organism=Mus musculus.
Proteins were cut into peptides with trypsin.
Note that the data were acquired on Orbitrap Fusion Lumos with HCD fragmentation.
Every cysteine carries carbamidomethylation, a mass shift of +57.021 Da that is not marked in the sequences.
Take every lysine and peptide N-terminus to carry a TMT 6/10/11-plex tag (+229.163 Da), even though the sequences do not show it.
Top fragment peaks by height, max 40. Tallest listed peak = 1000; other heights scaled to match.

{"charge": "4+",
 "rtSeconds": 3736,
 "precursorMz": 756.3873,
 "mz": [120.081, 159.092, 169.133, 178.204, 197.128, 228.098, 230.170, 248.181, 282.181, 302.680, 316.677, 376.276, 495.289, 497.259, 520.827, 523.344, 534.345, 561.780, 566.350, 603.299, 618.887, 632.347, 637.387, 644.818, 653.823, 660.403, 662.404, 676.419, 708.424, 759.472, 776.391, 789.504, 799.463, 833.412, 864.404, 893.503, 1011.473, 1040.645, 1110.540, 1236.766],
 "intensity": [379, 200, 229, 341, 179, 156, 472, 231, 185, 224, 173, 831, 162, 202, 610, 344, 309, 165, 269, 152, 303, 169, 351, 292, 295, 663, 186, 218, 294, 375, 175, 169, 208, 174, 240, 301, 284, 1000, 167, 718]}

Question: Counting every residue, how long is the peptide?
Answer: A total of 22 residues.

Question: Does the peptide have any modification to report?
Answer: Yes, it has oxidation on M14 and oxidation to kynurenine on W21.

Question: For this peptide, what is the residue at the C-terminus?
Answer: K (lysine).

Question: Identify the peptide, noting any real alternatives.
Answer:
  HQHVFDETTLNNFM(+15.99)GLGQAAW(+3.99)K	90%

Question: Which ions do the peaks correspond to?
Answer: immonium F (120.08), immonium W (159.09), tag ion (230.17), b_3++ (316.68), y_1+ (376.28), b_2+ (495.29), b_6++ (497.26), b_7++ (561.78), y_2+ (566.35), b_8-H2O++ (603.30), b_3+ (632.35), y_3+ (637.39), b_9-H2O++ (653.82), y_4+ (708.42), b_11++ (776.39), b_12++ (833.41), y_6+ (893.50)